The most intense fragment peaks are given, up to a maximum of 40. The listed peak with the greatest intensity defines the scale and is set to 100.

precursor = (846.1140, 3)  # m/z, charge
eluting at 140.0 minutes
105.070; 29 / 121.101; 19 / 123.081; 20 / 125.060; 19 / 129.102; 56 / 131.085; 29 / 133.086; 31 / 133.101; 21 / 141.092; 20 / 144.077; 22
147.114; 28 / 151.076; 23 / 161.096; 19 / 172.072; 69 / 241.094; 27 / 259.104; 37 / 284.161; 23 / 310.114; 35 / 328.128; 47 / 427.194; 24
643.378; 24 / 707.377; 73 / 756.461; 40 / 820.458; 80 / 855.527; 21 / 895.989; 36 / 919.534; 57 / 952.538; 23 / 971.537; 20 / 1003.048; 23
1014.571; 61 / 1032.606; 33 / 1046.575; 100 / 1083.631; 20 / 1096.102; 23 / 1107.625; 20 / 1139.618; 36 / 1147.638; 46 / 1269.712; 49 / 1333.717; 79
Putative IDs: {"NGSSVSTILDTKWDIVLSNM[+15.9949]LVK": 0.99}
PTMs: oxidation on M20
Chemical formula: C111H186N28O37S
Cleavages seen: 14 of 22
Source protein: MICOS complex subunit MIC10 (MIC10, Q96VH5)
Protein positions: 22-44
Taxon: Saccharomyces cerevisiae
Neutral mass: 2535.320 Da
Interpreted peaks: y1-H2O = 129.102; a2 = 144.077; y1 = 147.114; b2 = 172.072; b3-H2O = 241.094; b3 = 259.104; b4-H2O = 328.128; b5-H2O = 427.194; y6-CH4SO = 643.378; y6 = 707.377; y7-CH4SO = 756.461; y7 = 820.458; y8-CH4SO = 855.527; y15++ = 895.989; y8 = 919.534; y16++ = 952.538; y17++ = 1003.048; y18-CH4SO++ = 1014.571; y9 = 1032.606; y18++ = 1046.575; y19++ = 1096.102; y20-CH4SO++ = 1107.625; y20++ = 1139.618; y10 = 1147.638; y11-CH4SO = 1269.712; y11 = 1333.717

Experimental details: The origin of the sample is Saccharomyces cerevisiae. Proteolysis was carried out with trypsin. Acquisition instrument: Orbitrap Exploris 480.